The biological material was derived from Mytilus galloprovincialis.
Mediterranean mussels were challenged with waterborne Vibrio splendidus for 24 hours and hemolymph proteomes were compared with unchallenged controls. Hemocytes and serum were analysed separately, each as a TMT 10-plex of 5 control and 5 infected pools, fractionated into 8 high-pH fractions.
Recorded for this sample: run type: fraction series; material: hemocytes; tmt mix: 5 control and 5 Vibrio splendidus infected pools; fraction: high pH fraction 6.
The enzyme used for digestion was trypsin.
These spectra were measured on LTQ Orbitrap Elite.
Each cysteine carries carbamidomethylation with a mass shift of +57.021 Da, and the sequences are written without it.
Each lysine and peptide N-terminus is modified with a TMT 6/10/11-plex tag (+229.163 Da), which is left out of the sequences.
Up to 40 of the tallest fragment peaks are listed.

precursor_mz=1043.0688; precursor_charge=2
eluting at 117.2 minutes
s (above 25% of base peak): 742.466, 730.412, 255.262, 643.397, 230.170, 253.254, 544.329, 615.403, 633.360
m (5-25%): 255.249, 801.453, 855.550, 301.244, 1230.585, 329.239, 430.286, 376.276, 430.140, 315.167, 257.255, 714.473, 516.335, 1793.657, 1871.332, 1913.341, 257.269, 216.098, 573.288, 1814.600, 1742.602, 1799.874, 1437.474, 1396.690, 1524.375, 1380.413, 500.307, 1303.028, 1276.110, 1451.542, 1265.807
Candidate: VTNVVIPGCDAPPCK [99%]
Calculated mass: 2084.1164 Da; Error: +3.2 ppm; Explained intensity: 69%; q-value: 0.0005; Protein: Niemann-Pick C2 protein (MGAL_10B001793, A0A8B6F0S7); Organism: Mytilus galloprovincialis; Measured neutral mass: 2084.123 Da
Ion assignments: internal TN (216.098), whole tag (230.170), a1 (301.244), internal TNV (315.167), b1 (329.239), y1 (376.276), internal PGCD (430.140), b2 (430.286), a3 (516.335), b3 (544.329), a4 (615.403), y3 (633.360), b4 (643.397), a5 (714.473), y4 (730.412), b5 (742.466), y5 (801.453), b6 (855.550), y9 (1230.585)